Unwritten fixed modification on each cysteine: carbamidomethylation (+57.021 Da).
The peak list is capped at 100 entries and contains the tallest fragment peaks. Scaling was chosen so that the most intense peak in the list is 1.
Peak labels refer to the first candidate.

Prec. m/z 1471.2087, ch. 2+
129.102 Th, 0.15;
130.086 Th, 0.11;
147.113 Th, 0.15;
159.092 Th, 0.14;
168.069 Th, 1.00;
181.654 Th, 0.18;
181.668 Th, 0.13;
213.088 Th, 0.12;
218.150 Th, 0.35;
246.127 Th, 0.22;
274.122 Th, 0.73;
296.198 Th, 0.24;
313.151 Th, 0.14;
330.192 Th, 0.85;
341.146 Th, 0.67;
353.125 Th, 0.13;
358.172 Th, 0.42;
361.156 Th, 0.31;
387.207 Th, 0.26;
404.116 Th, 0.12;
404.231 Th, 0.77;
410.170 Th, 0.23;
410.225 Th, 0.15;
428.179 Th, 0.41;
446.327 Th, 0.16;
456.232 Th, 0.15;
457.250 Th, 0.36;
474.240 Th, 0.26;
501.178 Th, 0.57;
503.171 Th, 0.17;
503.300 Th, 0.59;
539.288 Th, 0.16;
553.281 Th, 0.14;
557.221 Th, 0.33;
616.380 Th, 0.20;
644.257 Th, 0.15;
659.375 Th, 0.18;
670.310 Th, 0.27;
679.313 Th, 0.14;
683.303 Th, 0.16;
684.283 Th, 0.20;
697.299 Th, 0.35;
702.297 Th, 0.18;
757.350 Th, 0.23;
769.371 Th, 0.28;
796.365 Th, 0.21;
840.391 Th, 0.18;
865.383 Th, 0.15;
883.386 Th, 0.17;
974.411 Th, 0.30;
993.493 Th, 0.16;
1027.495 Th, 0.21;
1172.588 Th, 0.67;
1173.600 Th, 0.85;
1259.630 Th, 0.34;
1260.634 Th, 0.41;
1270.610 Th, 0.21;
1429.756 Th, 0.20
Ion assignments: y1 +K (147.113), y2 +A (218.150), y3 +W (404.231), y4 +V (503.300), y5 +I (616.380), y10 (1172.588), y11 +S (1259.630), b2 +IC (274.122), b3 +L (387.207), b4 +S (474.240), b8 (974.411), y1-H2O (129.102), y1-NH3 (130.086), b4-H2O (456.232), b5-H2O (553.281), b7-H2O (796.365), a2 (246.127), int PVV (296.198), int PSQ (313.151), int PDQ (341.146), int CLS (361.156), int SPDQ (428.179), int PDQC (501.178), int PSQDE (557.221), int PSQDEI (670.310), int PDQCPV (697.299), W immonium (159.092), y10 isotope (1173.600), y11 isotope (1260.634)
Call: ICLSPDQCPVVNEGLSPSQDEIVWAK
Probability correct: 0.90
Chemical formula: C127H201N33O43S2; Monoisotopic mass: 2940.3997 Da; Precursor mass error: +1.1 ppm; Backbone bonds with an ion: 11 of 25; Source protein: Conserved protein (Rv3075c, I6YF40); Precursor neutral mass: 2940.403 Da

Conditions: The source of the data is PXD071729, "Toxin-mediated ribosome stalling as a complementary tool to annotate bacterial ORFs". The sample was taken from Mycobacterium tuberculosis H37Rv. Protease: trypsin. Data acquired on Orbitrap Eclipse.